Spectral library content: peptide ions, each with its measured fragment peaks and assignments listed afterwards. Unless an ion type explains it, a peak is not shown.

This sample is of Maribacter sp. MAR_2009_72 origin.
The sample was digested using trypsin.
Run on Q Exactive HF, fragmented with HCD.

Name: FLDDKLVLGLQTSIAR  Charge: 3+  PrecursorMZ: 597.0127
175.119 , 56 = y1;
233.165 , 79 = a2;
261.160 , 30 = b2;
329.187 , 22 = y6-H2O²⁺;
446.273 , 42 = y4;
472.240 , 20 = int LDDK;
547.319 , 100 = y5;
657.371 , 13 = y6-H2O;
658.353 , 18 = y6-NH3;
675.377 , 70 = y6;
732.389 , 25 = b6;
831.467 , 15 = b7;
845.482 , 65 = y8;
958.567 , 28 = y9;
1001.568 , 32 = b9;
1057.646 , 13 = y10
Probability correct: 99%

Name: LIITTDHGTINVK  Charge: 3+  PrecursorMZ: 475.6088
110.071 , 7 = immonium H;
129.102 , 21 = y1-H2O;
130.086 , 12 = y1-NH3;
147.113 , 22 = y1;
187.144 , 11 = int IT-CO;
197.129 , 4 = int IT-H2O;
199.180 , 100 = a2;
215.139 , 8 = int IT;
227.175 , 23 = b2;
246.181 , 7 = y2;
360.223 , 5 = y3;
384.720 , 15 = y7²⁺;
442.233 , 4 = y8²⁺;
483.755 , 8 = y9-H2O²⁺;
492.758 , 23 = y9²⁺;
534.275 , 6 = y10-H2O²⁺;
543.282 , 39 = y10²⁺;
590.815 , 5 = y11-H2O²⁺;
599.825 , 30 = y11²⁺;
631.376 , 14 = y6;
656.366 , 4 = y12²⁺;
768.431 , 11 = y7;
883.458 , 6 = y8;
984.505 , 11 = y9;
1085.560 , 8 = y10
Probability correct: 99%

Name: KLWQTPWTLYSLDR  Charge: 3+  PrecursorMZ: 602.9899
136.076 , 31 = immonium Y;
158.092 , 3 = y1-NH3;
159.092 , 24 = immonium W;
173.129 , 4 = int SL-CO;
175.119 , 35 = y1;
187.144 , 13 = int TL-CO;
201.124 , 4 = int SL;
215.139 , 7 = int TL;
230.114 , 4 = int QT;
242.187 , 4 = b2;
256.145 , 7 = int PW-CO;
273.120 , 5 = y2-NH3;
284.140 , 13 = int PW;
290.147 , 6 = y2;
300.171 , 3 = int LW;
315.145 , 5 = int WQ;
327.166 , 3 = y5²⁺;
367.177 , 4 = int TPW-H2O;
385.187 , 6 = int TPW;
386.199 , 3 = y3-NH3;
403.230 , 15 = y3;
416.194 , 5 = int WQT;
428.266 , 3 = b3;
473.238 , 3 = y4-NH3;
490.262 , 62 = y4;
539.297 , 5 = b4-NH3;
556.326 , 3 = b4;
629.374 , 3 = a5;
635.316 , 6 = y5-H2O;
636.304 , 4 = y5-NH3;
639.362 , 11 = b5-H2O;
640.349 , 9 = b5-NH3;
653.325 , 100 = y5;
657.371 , 15 = b5;
754.422 , 4 = b6;
766.409 , 41 = y6;
867.457 , 35 = y7;
922.490 , 4 = b7-H2O;
940.510 , 4 = b7;
1023.539 , 14 = b8-H2O;
1041.552 , 7 = b8;
1053.533 , 6 = y8;
1150.601 , 3 = y9;
1154.641 , 4 = b9
Probability correct: 99%

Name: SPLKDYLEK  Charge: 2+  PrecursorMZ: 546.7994
84.045 , 32 = immonium E-H2O;
84.081 , 48 = immonium K-NH3;
86.097 , 60 = immonium L/I;
102.055 , 9 = immonium E;
129.102 , 100 = y1-H2O;
130.086 , 33 = y1-NH3;
136.075 , 10 = immonium Y;
147.113 , 66 = y1;
157.097 , 34 = a2;
185.091 , 19 = b2;
258.145 , 14 = y2-H2O;
276.154 , 13 = y2;
280.166 , 10 = b3-H2O;
298.175 , 9 = b3;
389.237 , 8 = y3;
503.283 , 37 = y8²⁺;
552.302 , 12 = y4;
667.328 , 16 = y5;
704.359 , 8 = b6;
795.416 , 27 = y6;
817.446 , 11 = b7;
908.508 , 20 = y7;
946.483 , 8 = b8
Probability correct: 99%

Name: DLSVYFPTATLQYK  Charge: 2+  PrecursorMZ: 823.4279
120.081 , 5 = immonium F;
129.103 , 2 = y1-H2O;
136.076 , 18 = immonium Y;
147.113 , 2 = y1;
159.113 , 7 = int SV-CO;
187.108 , 7 = int SV;
201.123 , 39 = a2;
211.108 , 3 = b2-H2O;
229.118 , 32 = b2;
235.145 , 5 = int VY-CO;
252.135 , 3 = int PTA-H2O;
263.139 , 5 = int VY;
270.145 , 3 = int PTA;
283.144 , 6 = int YF-CO;
288.156 , 3 = a3;
298.140 , 78 = b3-H2O;
310.177 , 8 = y2;
311.140 , 4 = int YF;
316.151 , 25 = b3;
332.161 , 5 = int SVY-H2O;
343.198 , 3 = int TLQ;
350.172 , 9 = int SVY;
371.192 , 6 = int PTAT;
397.208 , 36 = b4-H2O;
415.219 , 8 = b4;
420.222 , 6 = y3-H2O;
421.207 , 5 = y3-NH3;
438.235 , 9 = y3;
484.279 , 4 = int PTATL;
550.288 , 3 = a5;
551.317 , 10 = y4;
560.273 , 3 = b5-H2O;
578.287 , 4 = b5;
652.366 , 10 = y5;
723.403 , 9 = y6;
903.488 , 7 = y8-H2O;
904.471 , 5 = y8-NH3;
921.503 , 100 = y8;
1050.557 , 3 = y9-H2O;
1068.573 , 45 = y9;
1231.636 , 41 = y10;
1330.712 , 5 = y11;
1417.741 , 3 = y12
Probability correct: 99%

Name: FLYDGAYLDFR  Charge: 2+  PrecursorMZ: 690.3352
120.081 , 100 = immonium F;
136.076 , 78 = immonium Y;
175.119 , 18 = y1;
201.123 , 13 = int LD-CO;
229.119 , 5 = int LD;
233.165 , 90 = a2;
244.093 , 7 = int DGA;
249.160 , 20 = int LY-CO;
261.160 , 34 = b2;
277.154 , 10 = int LY;
322.188 , 62 = y2;
392.181 , 23 = int LYD;
437.215 , 7 = y3;
550.298 , 7 = y4;
713.362 , 16 = y5;
784.398 , 7 = y6;
841.419 , 43 = y7;
956.448 , 32 = y8;
1119.508 , 44 = y9
Probability correct: 99%